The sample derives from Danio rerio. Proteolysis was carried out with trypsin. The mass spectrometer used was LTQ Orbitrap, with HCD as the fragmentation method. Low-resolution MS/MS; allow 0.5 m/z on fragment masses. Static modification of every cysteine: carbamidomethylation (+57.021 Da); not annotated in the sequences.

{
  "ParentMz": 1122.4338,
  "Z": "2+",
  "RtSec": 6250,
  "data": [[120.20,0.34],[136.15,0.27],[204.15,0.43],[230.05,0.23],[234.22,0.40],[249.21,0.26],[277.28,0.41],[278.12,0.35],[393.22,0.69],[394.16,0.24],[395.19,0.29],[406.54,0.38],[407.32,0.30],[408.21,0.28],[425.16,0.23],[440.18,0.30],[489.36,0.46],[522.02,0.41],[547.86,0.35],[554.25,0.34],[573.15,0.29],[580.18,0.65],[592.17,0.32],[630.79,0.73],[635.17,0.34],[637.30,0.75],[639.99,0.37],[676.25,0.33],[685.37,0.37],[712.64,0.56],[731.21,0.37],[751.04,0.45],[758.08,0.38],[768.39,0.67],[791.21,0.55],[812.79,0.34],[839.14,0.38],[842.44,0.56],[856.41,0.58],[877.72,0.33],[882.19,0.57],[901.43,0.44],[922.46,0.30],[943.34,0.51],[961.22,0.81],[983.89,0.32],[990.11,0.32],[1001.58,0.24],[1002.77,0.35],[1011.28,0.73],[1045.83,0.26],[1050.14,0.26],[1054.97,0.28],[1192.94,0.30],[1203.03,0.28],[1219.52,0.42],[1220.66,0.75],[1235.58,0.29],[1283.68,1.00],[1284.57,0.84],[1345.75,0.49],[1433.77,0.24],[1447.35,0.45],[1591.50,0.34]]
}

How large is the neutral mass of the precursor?
With 1.00728 as the proton mass, (m/z − 1.00728) × 2 = 2242.853 Da.

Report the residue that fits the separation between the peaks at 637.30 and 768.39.
Spacing 131.09 -> methionine (M), residue mass 131.04.

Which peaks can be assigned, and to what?
y2 +SK at 234.22, y4 +WC at 580.18, y5 +G at 637.30, y6 +M at 768.39, y11 at 1283.68, b2 +FE at 277.28, b7 at 961.22, b7-H2O at 943.34, a2 at 249.21, y14^2 or y7 at 839.14, imm(Y) at 136.15, y11 13C at 1284.57

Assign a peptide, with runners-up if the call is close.
1. FEMCDDYPSLM(+15.99)AMGWCSK (0.99)

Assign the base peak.
The peak at m/z 1283.68 is assigned to y11, which represents the last 11 residues (PSLMAMGWCSK), charge 1+.

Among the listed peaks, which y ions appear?
y2, y4, y5, y6 and y11.

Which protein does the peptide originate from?
Beta-crystallin A2 (cryba2a, Q6IQU2), residues 121 to 138.